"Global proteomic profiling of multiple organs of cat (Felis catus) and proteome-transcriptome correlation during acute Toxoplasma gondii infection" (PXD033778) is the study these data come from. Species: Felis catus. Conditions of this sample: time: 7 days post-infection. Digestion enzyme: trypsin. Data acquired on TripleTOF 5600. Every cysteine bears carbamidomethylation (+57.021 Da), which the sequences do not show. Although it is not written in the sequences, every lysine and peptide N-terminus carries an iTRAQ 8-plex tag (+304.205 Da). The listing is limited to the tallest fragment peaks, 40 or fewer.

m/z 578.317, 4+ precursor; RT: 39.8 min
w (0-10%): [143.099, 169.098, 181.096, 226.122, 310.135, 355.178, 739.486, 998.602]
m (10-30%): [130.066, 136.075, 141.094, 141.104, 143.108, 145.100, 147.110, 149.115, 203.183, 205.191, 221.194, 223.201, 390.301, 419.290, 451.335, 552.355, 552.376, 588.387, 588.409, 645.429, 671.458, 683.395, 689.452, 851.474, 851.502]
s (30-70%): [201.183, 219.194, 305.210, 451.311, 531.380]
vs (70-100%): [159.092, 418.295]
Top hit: LLGTPTEEQWPAMTK [almost certain]
Chemical formula: C90[13C]14H168N24[15N]2O30S
Calculated mass: 2309.2551 Da
Share of listed intensity explained: 54%
Stretches of unproven order: P5-W10, P11-A12
Assignments: 159.092 -> imm W, 169.098 -> internal PA, 305.210 -> whole tag, 355.178 -> internal WPA, 390.301 -> a1, 418.295 -> b1, 451.311 -> y1, 531.380 -> b2, 552.376 -> y2, 588.409 -> b3, 683.395 -> y3, 689.452 -> b4, 851.502 -> y5, 998.602 -> b7-H2O